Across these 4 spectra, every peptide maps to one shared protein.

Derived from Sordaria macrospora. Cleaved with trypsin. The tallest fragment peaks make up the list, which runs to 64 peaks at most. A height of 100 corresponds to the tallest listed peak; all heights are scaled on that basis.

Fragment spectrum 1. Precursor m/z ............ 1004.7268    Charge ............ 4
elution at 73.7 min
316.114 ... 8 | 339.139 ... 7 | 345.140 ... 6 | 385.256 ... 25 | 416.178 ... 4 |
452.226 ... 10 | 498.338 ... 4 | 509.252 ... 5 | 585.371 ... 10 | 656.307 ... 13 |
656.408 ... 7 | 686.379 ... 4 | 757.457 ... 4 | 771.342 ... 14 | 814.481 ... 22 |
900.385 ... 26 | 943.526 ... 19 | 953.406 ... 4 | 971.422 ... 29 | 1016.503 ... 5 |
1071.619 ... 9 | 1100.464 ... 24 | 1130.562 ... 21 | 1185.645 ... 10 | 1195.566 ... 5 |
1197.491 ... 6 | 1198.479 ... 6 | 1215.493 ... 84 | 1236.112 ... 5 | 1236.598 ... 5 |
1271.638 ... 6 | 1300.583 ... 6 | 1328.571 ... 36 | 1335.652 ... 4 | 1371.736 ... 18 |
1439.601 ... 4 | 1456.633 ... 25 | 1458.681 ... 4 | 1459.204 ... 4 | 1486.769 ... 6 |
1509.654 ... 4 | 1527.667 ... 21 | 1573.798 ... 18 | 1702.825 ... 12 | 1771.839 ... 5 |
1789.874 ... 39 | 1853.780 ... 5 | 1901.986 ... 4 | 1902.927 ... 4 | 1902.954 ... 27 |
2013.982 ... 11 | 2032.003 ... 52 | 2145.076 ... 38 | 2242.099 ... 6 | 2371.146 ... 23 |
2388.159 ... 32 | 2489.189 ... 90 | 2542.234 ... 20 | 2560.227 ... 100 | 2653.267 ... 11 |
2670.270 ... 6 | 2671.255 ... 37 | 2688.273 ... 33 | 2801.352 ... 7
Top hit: SHNLGFDEAEDLQATQDIELSESDWNKEGTASIPLR (0.99)
Matched peaks:
316.114 ... 8 "int DEA" | 339.139 ... 7 "b3" | 345.140 ... 6 "int TQD" | 385.256 ... 25 "y3" | 416.178 ... 4 "int ATQD" |
452.226 ... 10 "b4" | 498.338 ... 4 "y4" | 509.252 ... 5 "b5" | 585.371 ... 10 "y5" | 656.307 ... 13 "b6" |
656.408 ... 7 "y6" | 686.379 ... 4 "y12^2" | 757.457 ... 4 "y7" | 771.342 ... 14 "b7" | 814.481 ... 22 "y8" |
900.385 ... 26 "b8" | 943.526 ... 19 "y9" | 953.406 ... 4 "b9-18" | 971.422 ... 29 "b9" | 1016.503 ... 5 "y18^2" |
1071.619 ... 9 "y10" | 1100.464 ... 24 "b10" | 1130.562 ... 21 "y20^2" | 1185.645 ... 10 "y11" | 1195.566 ... 5 "n/a" |
1197.491 ... 6 "b11-18" | 1198.479 ... 6 "b11-17" | 1215.493 ... 84 "b11" | 1236.112 ... 5 "y22-18^2" | 1236.598 ... 5 "y22-17^2" |
1271.638 ... 6 "y23-18^2" | 1300.583 ... 6 "a12" | 1328.571 ... 36 "b12" | 1335.652 ... 4 "y24-18^2" | 1371.736 ... 18 "y12" |
1439.601 ... 4 "b13-17" | 1456.633 ... 25 "b13" | 1458.681 ... 4 "n/a" | 1459.204 ... 4 "n/a" | 1486.769 ... 6 "y13" |
1509.654 ... 4 "b14-18" | 1527.667 ... 21 "b14" | 1573.798 ... 18 "y14" | 1702.825 ... 12 "y15" | 1771.839 ... 5 "y16-18" |
1789.874 ... 39 "y16" | 1853.780 ... 5 "b17-18" | 1901.986 ... 4 "n/a" | 1902.927 ... 4 "n/a" | 1902.954 ... 27 "y17" |
2013.982 ... 11 "y18-18" | 2032.003 ... 52 "y18" | 2145.076 ... 38 "y19" | 2242.099 ... 6 "y20-18" | 2371.146 ... 23 "y21-17" |
2388.159 ... 32 "y21" | 2489.189 ... 90 "y22" | 2542.234 ... 20 "y23-18" | 2560.227 ... 100 "y23" | 2653.267 ... 11 "n/a" |
2670.270 ... 6 "y24-18" | 2671.255 ... 37 "y24-17" | 2688.273 ... 33 "y24" | 2801.352 ... 7 "y25"

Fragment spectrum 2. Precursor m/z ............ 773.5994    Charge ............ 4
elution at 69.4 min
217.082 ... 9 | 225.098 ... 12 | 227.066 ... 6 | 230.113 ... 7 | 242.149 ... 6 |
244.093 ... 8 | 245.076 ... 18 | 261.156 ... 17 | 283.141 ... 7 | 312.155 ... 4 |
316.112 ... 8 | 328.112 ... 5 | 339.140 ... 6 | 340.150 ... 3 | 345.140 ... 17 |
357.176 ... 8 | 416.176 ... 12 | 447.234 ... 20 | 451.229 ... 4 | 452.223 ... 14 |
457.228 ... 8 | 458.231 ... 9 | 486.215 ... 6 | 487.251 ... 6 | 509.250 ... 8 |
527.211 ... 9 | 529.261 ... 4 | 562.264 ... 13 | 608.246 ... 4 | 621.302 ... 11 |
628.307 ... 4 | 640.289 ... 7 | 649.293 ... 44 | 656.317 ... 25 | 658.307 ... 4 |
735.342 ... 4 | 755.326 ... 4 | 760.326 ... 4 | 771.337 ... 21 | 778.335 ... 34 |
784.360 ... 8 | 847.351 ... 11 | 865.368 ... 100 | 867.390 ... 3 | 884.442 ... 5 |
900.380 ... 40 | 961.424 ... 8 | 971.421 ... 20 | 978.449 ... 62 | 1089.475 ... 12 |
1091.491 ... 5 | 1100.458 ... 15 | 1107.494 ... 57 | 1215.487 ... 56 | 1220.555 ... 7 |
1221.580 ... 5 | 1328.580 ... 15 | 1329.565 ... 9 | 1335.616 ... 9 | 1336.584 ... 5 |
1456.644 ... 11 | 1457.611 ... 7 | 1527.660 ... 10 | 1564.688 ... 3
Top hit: SHNLGFDEAEDLQATQDIELSESDWNK (0.99)
Matched peaks:
217.082 ... 9 "int SE" | 225.098 ... 12 "b2" | 227.066 ... 6 "int DE-18" | 230.113 ... 7 "int TQ" | 242.149 ... 6 "int LQ" |
244.093 ... 8 "int QD" | 245.076 ... 18 "int DE" | 261.156 ... 17 "y2" | 283.141 ... 7 "n/a" | 312.155 ... 4 "n/a" |
316.112 ... 8 "int DEA" | 328.112 ... 5 "n/a" | 339.140 ... 6 "b3" | 340.150 ... 3 "n/a" | 345.140 ... 17 "int TQD" |
357.176 ... 8 "int DLQ" | 416.176 ... 12 "int ATQD" | 447.234 ... 20 "y3" | 451.229 ... 4 "n/a" | 452.223 ... 14 "b4" |
457.228 ... 8 "n/a" | 458.231 ... 9 "n/a" | 486.215 ... 6 "b9^2" | 487.251 ... 6 "n/a" | 509.250 ... 8 "b5" |
527.211 ... 9 "n/a" | 529.261 ... 4 "n/a" | 562.264 ... 13 "y4" | 608.246 ... 4 "b11^2" | 621.302 ... 11 "n/a" |
628.307 ... 4 "n/a" | 640.289 ... 7 "n/a" | 649.293 ... 44 "y5" | 656.317 ... 25 "b6" | 658.307 ... 4 "n/a" |
735.342 ... 4 "n/a" | 755.326 ... 4 "b14-18^2" | 760.326 ... 4 "y6-18" | 771.337 ... 21 "b7" | 778.335 ... 34 "y6" |
784.360 ... 8 "n/a" | 847.351 ... 11 "y7-18" | 865.368 ... 100 "y7" | 867.390 ... 3 "n/a" | 884.442 ... 5 "n/a" |
900.380 ... 40 "b8" | 961.424 ... 8 "y8-17" | 971.421 ... 20 "b9" | 978.449 ... 62 "y8" | 1089.475 ... 12 "y9-18" |
1091.491 ... 5 "n/a" | 1100.458 ... 15 "b10" | 1107.494 ... 57 "y9" | 1215.487 ... 56 "b11" | 1220.555 ... 7 "n/a" |
1221.580 ... 5 "n/a" | 1328.580 ... 15 "b12" | 1329.565 ... 9 "n/a" | 1335.616 ... 9 "y11" | 1336.584 ... 5 "n/a" |
1456.644 ... 11 "b13" | 1457.611 ... 7 "n/a" | 1527.660 ... 10 "b14" | 1564.688 ... 3 "y13"

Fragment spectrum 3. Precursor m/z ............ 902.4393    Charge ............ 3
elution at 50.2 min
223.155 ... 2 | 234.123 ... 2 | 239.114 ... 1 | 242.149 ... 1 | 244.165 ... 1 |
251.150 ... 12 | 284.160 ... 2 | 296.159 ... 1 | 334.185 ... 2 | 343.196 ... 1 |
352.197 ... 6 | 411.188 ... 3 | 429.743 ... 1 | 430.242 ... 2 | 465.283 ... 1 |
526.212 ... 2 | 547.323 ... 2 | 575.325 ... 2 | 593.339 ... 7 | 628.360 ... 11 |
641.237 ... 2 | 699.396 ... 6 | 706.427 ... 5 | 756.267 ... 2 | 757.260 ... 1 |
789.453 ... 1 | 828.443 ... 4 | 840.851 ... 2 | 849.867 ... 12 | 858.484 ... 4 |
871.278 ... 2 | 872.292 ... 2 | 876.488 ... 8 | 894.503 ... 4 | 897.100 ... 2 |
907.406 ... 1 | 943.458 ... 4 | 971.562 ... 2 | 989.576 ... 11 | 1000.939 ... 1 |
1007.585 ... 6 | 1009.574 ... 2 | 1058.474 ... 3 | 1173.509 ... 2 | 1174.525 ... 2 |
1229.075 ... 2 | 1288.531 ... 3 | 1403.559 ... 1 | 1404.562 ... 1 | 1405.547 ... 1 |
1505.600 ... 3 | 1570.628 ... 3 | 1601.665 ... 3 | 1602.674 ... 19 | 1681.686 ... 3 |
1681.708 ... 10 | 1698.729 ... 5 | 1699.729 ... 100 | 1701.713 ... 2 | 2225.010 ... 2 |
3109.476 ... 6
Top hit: LHTLQITSLPPTDDDDDEAPMRPK (0.99)
Matched peaks:
223.155 ... 2 "a2" | 234.123 ... 2 "n/a" | 239.114 ... 1 "int HT" | 242.149 ... 1 "int LQ" | 244.165 ... 1 "y2" |
251.150 ... 12 "b2" | 284.160 ... 2 "n/a" | 296.159 ... 1 "int PPT" | 334.185 ... 2 "b3-18" | 343.196 ... 1 "int TLQ" |
352.197 ... 6 "b3" | 411.188 ... 3 "int PPTD" | 429.743 ... 1 "n/a" | 430.242 ... 2 "n/a" | 465.283 ... 1 "b4" |
526.212 ... 2 "int PPTDD" | 547.323 ... 2 "n/a" | 575.325 ... 2 "b5-18" | 593.339 ... 7 "b5" | 628.360 ... 11 "y5" |
641.237 ... 2 "int PPTDDD" | 699.396 ... 6 "y6" | 706.427 ... 5 "b6" | 756.267 ... 2 "n/a" | 757.260 ... 1 "n/a" |
789.453 ... 1 "b7-18" | 828.443 ... 4 "y7" | 840.851 ... 2 "y15-18^2" | 849.867 ... 12 "y15^2" | 858.484 ... 4 "n/a" |
871.278 ... 2 "n/a" | 872.292 ... 2 "n/a" | 876.488 ... 8 "b8-18" | 894.503 ... 4 "b8" | 897.100 ... 2 "n/a" |
907.406 ... 1 "n/a" | 943.458 ... 4 "y8" | 971.562 ... 2 "n/a" | 989.576 ... 11 "b9-18" | 1000.939 ... 1 "n/a" |
1007.585 ... 6 "b9" | 1009.574 ... 2 "n/a" | 1058.474 ... 3 "y9" | 1173.509 ... 2 "y10" | 1174.525 ... 2 "n/a" |
1229.075 ... 2 "n/a" | 1288.531 ... 3 "y11" | 1403.559 ... 1 "y12" | 1404.562 ... 1 "y12 isotope" | 1405.547 ... 1 "n/a" |
1505.600 ... 3 "n/a" | 1570.628 ... 3 "n/a" | 1601.665 ... 3 "y14" | 1602.674 ... 19 "n/a" | 1681.686 ... 3 "n/a" |
1681.708 ... 10 "y15-17" | 1698.729 ... 5 "y15" | 1699.729 ... 100 "n/a" | 1701.713 ... 2 "n/a" | 2225.010 ... 2 "n/a" |
3109.476 ... 6 "n/a"

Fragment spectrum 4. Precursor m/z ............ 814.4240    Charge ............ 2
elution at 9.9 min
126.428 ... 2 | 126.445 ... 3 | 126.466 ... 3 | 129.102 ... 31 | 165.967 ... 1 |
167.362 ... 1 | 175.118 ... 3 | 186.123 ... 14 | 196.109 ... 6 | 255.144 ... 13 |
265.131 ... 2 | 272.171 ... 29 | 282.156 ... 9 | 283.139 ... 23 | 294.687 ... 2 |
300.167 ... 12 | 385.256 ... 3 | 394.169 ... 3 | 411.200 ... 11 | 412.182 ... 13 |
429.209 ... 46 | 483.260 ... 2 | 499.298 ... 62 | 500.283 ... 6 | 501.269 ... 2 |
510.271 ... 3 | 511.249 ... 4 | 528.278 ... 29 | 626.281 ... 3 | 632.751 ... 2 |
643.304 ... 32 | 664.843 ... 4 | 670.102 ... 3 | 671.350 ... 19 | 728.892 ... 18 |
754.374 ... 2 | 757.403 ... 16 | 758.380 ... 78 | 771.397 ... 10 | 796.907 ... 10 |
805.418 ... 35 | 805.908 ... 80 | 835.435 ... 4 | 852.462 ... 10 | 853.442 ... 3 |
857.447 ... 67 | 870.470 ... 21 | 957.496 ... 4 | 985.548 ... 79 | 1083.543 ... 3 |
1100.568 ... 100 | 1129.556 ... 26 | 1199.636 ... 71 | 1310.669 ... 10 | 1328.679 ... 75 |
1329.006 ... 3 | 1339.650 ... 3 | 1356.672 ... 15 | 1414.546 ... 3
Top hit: NGKEVDKVSGDNIPR (0.99)
Matched peaks:
126.428 ... 2 "n/a" | 126.445 ... 3 "n/a" | 126.466 ... 3 "n/a" | 129.102 ... 31 "n/a" | 165.967 ... 1 "n/a" |
167.362 ... 1 "n/a" | 175.118 ... 3 "y1" | 186.123 ... 14 "int GK" | 196.109 ... 6 "n/a" | 255.144 ... 13 "y2-17" |
265.131 ... 2 "n/a" | 272.171 ... 29 "y2" | 282.156 ... 9 "b3-18" | 283.139 ... 23 "b3-17" | 294.687 ... 2 "n/a" |
300.167 ... 12 "b3" | 385.256 ... 3 "y3" | 394.169 ... 3 "n/a" | 411.200 ... 11 "b4-18" | 412.182 ... 13 "b4-17" |
429.209 ... 46 "b4" | 483.260 ... 2 "n/a" | 499.298 ... 62 "y4" | 500.283 ... 6 "a5" | 501.269 ... 2 "n/a" |
510.271 ... 3 "b5-18" | 511.249 ... 4 "b5-17" | 528.278 ... 29 "b5" | 626.281 ... 3 "b6-17" | 632.751 ... 2 "n/a" |
643.304 ... 32 "b6" | 664.843 ... 4 "y12^2" | 670.102 ... 3 "n/a" | 671.350 ... 19 "y6" | 728.892 ... 18 "y13^2" |
754.374 ... 2 "b7-17" | 757.403 ... 16 "y14^2" | 758.380 ... 78 "y7" | 771.397 ... 10 "b7" | 796.907 ... 10 "n/a" |
805.418 ... 35 "parent-18^2" | 805.908 ... 80 "parent-17^2" | 835.435 ... 4 "n/a" | 852.462 ... 10 "b8-18" | 853.442 ... 3 "b8-17" |
857.447 ... 67 "y8" | 870.470 ... 21 "b8" | 957.496 ... 4 "b9" | 985.548 ... 79 "y9" | 1083.543 ... 3 "y10-17" |
1100.568 ... 100 "y10" | 1129.556 ... 26 "b11" | 1199.636 ... 71 "y11" | 1310.669 ... 10 "y12-18" | 1328.679 ... 75 "y12" |
1329.006 ... 3 "n/a" | 1339.650 ... 3 "b13-17" | 1356.672 ... 15 "b13" | 1414.546 ... 3 "n/a"

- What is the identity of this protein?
  PITH domain-containing protein (SMACR_05952, A0A8S8ZSY9).

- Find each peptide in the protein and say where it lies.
  NGKEVDKVSGDNIPR (143-157), LHTLQITSLPPTDDDDDEAPMRPK (260-283), SHNLGFDEAEDLQATQDIELSESDWNK (292-318), SHNLGFDEAEDLQATQDIELSESDWNKEGTASIPLR (292-327).

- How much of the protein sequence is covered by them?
  75 of its 380 residues (20%).